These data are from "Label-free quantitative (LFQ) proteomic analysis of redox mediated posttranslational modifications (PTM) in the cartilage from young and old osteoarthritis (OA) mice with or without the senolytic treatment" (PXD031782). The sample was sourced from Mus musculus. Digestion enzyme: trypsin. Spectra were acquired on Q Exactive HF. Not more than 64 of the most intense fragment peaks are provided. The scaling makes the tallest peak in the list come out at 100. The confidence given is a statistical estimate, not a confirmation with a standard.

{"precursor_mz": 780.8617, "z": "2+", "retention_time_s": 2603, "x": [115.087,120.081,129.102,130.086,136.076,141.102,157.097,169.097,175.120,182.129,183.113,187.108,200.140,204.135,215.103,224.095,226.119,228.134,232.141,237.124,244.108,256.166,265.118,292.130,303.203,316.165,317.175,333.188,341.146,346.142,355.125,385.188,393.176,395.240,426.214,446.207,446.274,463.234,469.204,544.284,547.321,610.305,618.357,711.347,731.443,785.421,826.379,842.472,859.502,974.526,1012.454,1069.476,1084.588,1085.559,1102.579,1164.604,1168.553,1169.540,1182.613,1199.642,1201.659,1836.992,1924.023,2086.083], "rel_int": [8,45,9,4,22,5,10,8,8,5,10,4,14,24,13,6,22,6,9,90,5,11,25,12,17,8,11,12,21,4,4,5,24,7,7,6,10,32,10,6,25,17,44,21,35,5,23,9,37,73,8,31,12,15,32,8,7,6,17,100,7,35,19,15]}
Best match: unidentified